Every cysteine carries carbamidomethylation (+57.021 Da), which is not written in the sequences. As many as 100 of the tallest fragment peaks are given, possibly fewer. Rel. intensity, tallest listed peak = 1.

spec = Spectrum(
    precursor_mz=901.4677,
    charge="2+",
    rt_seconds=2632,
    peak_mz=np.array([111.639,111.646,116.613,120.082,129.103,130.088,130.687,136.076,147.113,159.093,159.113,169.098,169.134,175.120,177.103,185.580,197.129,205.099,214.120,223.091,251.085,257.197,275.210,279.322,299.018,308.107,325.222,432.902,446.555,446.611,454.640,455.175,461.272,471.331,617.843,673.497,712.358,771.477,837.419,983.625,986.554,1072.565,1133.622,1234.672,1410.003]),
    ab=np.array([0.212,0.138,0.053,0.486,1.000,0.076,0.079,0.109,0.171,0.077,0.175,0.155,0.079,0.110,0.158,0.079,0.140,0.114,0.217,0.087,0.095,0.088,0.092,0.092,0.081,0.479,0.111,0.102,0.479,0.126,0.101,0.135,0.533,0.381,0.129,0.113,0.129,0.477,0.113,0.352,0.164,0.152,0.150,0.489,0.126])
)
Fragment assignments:
y1 +K: 147.11
y2 +K: 275.21
y4 +PV: 471.33
y8: 986.55
y9 +F: 1133.62
y10 +T: 1234.67
y10 2+: 617.84
b2 +FC: 308.11
b3 +F: 455.18
y1-H2O: 129.10
y1-NH3: 130.09
y2-H2O: 257.20
internal-PVK: 325.22
imm(F): 120.08
Best match: FCFITFKEEEPVKK [0.99]
Chemical formula: C85H128N18O23S | Monoisotopic mass: 1800.9120 Da | Share of listed intensity explained: 44% | Cleavages seen: 8 of 13 | Neutral mass: 1800.921 Da | Order taken from the database: F1-C2, K7-E10, P11-V12

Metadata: The sample was sourced from Homo sapiens. Fragmentation type: HCD.